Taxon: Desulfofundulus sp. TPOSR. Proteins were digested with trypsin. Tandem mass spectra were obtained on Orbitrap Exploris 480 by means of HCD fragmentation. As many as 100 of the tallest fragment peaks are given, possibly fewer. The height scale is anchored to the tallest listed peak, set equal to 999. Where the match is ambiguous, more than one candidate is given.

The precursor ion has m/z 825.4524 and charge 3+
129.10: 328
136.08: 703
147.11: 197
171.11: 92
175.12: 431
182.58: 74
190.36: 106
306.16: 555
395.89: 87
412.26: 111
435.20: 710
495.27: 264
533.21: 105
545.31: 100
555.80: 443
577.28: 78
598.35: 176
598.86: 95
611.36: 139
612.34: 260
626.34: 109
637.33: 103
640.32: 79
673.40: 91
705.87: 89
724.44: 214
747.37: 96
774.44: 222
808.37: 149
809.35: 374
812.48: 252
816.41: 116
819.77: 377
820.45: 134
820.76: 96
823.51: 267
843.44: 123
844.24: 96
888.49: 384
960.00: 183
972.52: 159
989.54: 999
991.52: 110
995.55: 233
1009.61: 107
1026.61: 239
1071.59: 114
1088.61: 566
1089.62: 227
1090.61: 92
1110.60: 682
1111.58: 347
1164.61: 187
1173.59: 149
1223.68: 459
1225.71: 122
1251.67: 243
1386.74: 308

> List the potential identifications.
LGGRVQIVGDDLYVTNTERLQK
Match confidence: firm, 99%

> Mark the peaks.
{"129.10": "y1-H2O", "136.08": "Imm-Y", "147.11": "y1", "171.11": "b2", "412.26": "b8 2+", "495.27": "y8 2+", "555.80": "b11 2+", "611.36": "b6", "612.34": "b12 2+", "626.34": "y10 2+", "673.40": "y5", "724.44": "b7", "774.44": "y6", "819.77": "precursor-NH3 3+", "823.51": "b8", "888.49": "y7", "972.52": "y8-NH3", "989.54": "y8", "995.55": "b10", "1071.59": "y9-NH3", "1088.61": "y9", "1110.60": "b11", "1164.61": "b21 2+", "1223.68": "b12", "1251.67": "y10", "1386.74": "b13"}

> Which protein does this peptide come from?
Enolase (eno, A0A1M6C4K1, Desulfofundulus thermosubterraneus), residues 302 to 323.